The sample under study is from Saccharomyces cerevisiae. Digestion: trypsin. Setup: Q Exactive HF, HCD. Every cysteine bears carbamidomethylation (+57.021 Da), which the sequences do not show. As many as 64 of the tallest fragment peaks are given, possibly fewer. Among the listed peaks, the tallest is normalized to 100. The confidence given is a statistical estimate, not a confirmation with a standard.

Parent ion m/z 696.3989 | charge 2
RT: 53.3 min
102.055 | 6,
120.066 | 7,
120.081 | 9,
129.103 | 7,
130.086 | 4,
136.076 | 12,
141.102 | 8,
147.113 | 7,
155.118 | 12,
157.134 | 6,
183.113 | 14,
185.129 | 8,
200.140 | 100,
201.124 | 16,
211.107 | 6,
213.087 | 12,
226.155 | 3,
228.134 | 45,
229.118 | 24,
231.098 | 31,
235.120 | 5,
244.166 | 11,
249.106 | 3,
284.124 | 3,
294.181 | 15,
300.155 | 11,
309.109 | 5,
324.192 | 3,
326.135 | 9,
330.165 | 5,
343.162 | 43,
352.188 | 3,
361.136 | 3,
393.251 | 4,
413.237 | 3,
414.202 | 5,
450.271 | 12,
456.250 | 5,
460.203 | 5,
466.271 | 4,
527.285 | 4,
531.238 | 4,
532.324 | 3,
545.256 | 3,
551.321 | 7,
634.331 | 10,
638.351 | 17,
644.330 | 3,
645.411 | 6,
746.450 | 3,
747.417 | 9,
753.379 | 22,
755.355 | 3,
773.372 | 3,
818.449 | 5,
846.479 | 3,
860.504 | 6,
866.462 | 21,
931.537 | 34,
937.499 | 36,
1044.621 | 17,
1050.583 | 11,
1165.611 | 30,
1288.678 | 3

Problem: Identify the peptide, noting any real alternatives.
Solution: ALLPHLTNAIVET
Estimated confidence: very strong

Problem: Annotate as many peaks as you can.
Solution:
120.066 → y1
249.106 → y2
185.129 → b2
532.324 → b5
645.411 → b6
746.450 → b7
860.504 → b8
931.537 → b9
466.271 → b9++
1044.621 → b10
102.055 → y1-H2O
231.098 → y2-H2O
330.165 → y3-H2O
157.134 → a2

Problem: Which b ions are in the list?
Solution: b2, b5, b6, b7, b8, b9 and b10.